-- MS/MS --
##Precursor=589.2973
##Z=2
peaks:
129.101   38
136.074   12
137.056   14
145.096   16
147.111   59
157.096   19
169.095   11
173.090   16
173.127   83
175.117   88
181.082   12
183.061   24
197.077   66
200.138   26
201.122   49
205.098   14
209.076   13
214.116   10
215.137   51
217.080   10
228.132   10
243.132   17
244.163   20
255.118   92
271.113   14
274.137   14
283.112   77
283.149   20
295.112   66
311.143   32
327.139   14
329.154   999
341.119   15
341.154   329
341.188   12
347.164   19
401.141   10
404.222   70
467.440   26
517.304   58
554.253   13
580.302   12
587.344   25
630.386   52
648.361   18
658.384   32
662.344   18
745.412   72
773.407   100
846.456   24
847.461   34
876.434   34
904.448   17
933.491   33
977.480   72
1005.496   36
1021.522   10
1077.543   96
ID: TATMDAINNVK
Confidence: 90%
Matched intensity: 11%; Bonds covered: 6 of 10; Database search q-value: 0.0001
Ions assigned: 129.101 = y1-H2O | 145.096 = a2 | 147.111 = y1 | 173.090 = b2 | 274.137 = b3 | 587.344 = y5 | 658.384 = y6 | 773.407 = y7 | 904.448 = y8 | 1005.496 = y9

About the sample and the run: The sample derives from Arabidopsis thaliana. Experimental condition: strain: Col-0; extract: anti-YFP co-immunoprecipitate. Enzymatic digestion was performed using trypsin. Instrument for these spectra: Q Exactive. Multiply charged fragments may be listed at their singly charged m/z, since the data were charge-deconvoluted.